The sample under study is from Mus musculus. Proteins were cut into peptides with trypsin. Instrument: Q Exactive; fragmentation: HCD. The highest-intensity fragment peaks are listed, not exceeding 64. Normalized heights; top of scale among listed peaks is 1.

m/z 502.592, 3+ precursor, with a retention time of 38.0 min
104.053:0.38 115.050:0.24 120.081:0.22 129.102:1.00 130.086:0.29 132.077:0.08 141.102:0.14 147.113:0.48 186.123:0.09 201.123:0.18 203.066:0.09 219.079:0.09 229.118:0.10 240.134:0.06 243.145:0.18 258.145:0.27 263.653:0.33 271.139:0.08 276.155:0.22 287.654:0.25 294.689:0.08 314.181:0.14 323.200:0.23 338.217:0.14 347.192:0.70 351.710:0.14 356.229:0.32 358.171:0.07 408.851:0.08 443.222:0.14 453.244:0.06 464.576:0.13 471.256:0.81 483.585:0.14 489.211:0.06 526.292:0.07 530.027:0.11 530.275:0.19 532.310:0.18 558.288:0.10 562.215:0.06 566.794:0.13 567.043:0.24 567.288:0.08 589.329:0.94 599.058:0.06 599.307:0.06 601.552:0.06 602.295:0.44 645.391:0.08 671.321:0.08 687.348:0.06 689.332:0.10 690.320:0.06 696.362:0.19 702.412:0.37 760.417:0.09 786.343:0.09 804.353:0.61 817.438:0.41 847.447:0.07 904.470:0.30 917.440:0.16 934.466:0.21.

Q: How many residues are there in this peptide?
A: Residue count: 13.

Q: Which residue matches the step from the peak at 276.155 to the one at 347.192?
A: With a residue mass of 71.037, alanine (A) matches the gap of 71.037.

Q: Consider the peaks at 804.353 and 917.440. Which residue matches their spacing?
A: For a gap of 113.087, the match is leucine or isoleucine (L/I), with residue mass 113.084.

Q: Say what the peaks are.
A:
mz,ion
104.053,imm M
115.050,b2
129.102,y1-H2O
130.086,y1-NH3
147.113,y1
186.123,internal-GK
201.123,internal-LD-CO
203.066,internal-SD
219.079,internal-MS
229.118,internal-LD
243.145,b3
258.145,y2-H2O
276.155,y2
314.181,internal-K(+114.04)A
338.217,b4-H2O
347.192,y3
351.710,y5++
356.229,b4
443.222,internal-K(+114.04)AE
453.244,b5-H2O
464.576,y11+++
471.256,b5
483.585,y12+++
558.288,internal-SDLK(+114.04)
589.329,y4
602.295,b6
671.321,b7-H2O
689.332,b7
696.362,y11++
702.412,y5
786.343,b8-H2O
804.353,b8
817.438,y6
904.470,y7
917.440,b9

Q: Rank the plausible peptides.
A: GGKLDMSDLK(+114.04)AEK, probability 0.99